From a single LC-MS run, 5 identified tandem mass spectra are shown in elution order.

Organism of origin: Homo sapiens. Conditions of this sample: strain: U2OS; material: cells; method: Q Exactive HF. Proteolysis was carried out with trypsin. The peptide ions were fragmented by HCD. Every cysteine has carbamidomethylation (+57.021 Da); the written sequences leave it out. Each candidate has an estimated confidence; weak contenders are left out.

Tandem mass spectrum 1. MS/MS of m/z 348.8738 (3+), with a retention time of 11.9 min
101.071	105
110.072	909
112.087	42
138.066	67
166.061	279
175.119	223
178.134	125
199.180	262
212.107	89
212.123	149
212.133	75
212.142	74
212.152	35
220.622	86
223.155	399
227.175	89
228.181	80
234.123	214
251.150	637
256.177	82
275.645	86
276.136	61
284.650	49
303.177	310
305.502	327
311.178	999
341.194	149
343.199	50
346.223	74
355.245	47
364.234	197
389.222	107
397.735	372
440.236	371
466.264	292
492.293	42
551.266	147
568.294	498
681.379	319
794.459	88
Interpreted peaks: y1 = 175.12, y2 = 303.18, y3 = 440.24, y3^2 = 220.62, y4 = 568.29, y4^2 = 284.65, y5 = 681.38, y5^2 = 341.19, y6 = 794.46, y6^2 = 397.74, y7^2 = 466.26, y7^3 = 311.18, b2 = 251.15, b3 = 364.23, y3-17^2 = 212.11, y4-17 = 551.27, y4-17^2 = 276.14, y6-17^2 = 389.22, b3-18 = 346.22, a2 = 223.16, prec-17^3 = 343.20, internal-LI-28 = 199.18, internal-LI = 227.18, internal-HLIQ = 492.29, imm(Q) = 101.07, imm(H) = 110.07, imm(R-17) = 112.09
Proposed sequence: LHLIQHQR, fairly high
Modifications: none; Calculated mass: 1043.5988 Da; Cleavages seen: 7 of 7

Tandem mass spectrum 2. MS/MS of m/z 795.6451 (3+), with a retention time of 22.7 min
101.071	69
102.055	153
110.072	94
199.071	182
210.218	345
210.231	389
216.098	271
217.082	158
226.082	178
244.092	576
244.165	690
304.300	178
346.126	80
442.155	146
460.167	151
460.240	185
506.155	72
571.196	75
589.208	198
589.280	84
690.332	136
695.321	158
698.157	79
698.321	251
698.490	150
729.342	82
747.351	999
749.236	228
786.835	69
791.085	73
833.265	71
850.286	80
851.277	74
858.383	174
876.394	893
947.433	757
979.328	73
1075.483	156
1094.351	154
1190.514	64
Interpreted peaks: y2 = 244.17, y4 = 460.24, y5 = 589.28, y6 = 690.33, y7 = 747.35, y8 = 876.39, y9 = 947.43, y10 = 1075.48, y11 = 1190.51, b2 = 244.09, b4 = 460.17, b5 = 589.21, b6 = 749.24, b7 = 850.29, b8 = 979.33, b9 = 1094.35, y7-18 = 729.34, y8-18 = 858.38, b2-18 = 226.08, b4-18 = 442.16, b5-18 = 571.20, b7-17 = 833.27, a2 = 216.10, internal-ES-18 = 199.07, internal-ES = 217.08, internal-ESE = 346.13, internal-SEEC = 506.16, imm(Q) = 101.07, imm(E) = 102.06
Proposed sequence: NESEECTEDTDQAEGTESEPK, high
Modifications: only the fixed ones; Calculated mass: 2383.9082 Da; Cleavages seen: 16 of 20

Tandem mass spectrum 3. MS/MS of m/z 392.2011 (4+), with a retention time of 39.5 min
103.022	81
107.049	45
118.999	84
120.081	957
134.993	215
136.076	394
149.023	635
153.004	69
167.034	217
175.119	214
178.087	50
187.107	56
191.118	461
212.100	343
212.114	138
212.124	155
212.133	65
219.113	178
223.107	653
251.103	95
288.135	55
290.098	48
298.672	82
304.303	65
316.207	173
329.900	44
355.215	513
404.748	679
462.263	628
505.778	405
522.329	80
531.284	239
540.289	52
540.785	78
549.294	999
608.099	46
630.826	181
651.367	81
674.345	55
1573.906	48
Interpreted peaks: y1 = 175.12, y4^2 = 298.67, y5^2 = 355.22, y6^2 = 404.75, y7^2 = 462.26, y8^2 = 505.78, y9^2 = 549.29, y10^2 = 630.83, y11^2 = 674.35, b2 = 219.11, y9-18^2 = 540.29, y9-17^2 = 540.79, b3-18 = 288.14, a2 = 191.12, internal-SY-28 = 223.11, internal-SY = 251.10, internal-SSD = 290.10, imm(F) = 120.08, imm(Y) = 136.08
Proposed sequence: AFSYSSDVIQHRR, high
Modifications: none; Calculated mass: 1564.7746 Da; Cleavages seen: 9 of 12

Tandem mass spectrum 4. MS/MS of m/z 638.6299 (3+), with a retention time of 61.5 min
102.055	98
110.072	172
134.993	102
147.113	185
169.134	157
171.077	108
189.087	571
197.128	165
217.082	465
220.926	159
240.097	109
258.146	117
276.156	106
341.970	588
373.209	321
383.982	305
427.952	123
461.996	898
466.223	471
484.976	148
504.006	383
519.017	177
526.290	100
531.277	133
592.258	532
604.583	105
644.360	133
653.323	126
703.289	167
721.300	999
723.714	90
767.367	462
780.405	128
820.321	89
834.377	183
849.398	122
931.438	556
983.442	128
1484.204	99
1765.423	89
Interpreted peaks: y1 = 147.11, y2 = 276.16, y5 = 592.26, y6 = 721.30, y7 = 834.38, y8 = 931.44, y8^2 = 466.22, y15^2 = 849.40, b2 = 217.08, b5 = 526.29, b9 = 983.44, y2-18 = 258.15, y6-18 = 703.29, a2 = 189.09, internal-PV-28 = 169.13, internal-PV = 197.13, internal-PVINND = 653.32, imm(E) = 102.06
Proposed sequence: SEPVINNDNPLESNDEK, high
Modifications: none; Calculated mass: 1912.8650 Da; Cleavages seen: 8 of 16

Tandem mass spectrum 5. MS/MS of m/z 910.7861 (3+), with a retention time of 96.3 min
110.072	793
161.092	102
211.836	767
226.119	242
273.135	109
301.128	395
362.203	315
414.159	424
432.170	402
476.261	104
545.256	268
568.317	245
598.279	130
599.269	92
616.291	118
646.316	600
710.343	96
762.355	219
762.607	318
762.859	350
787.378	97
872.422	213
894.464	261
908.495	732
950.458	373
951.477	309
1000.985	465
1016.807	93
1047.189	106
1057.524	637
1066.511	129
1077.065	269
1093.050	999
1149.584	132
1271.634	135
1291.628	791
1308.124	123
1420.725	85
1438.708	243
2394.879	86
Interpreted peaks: y3 = 362.20, y8 = 894.46, y9 = 951.48, y10 = 1066.51, y12 = 1291.63, y12^2 = 646.32, y16^2 = 872.42, y18^2 = 950.46, y19^2 = 1000.99, y20^2 = 1057.52, y21^2 = 1093.05, y22^2 = 1149.58, b4 = 432.17, b5 = 545.26, b6 = 616.29, b14 = 1438.71, b4-18 = 414.16, b6-18 = 598.28, b6-17 = 599.27, a2 = 161.09, internal-PQ = 226.12, imm(H) = 110.07
Proposed sequence: TSENLALTGVDHSLPQDGSNAFISQK at M+1, fairly high
Modifications: none; Calculated mass: 2728.3304 Da; Cleavages seen: 11 of 25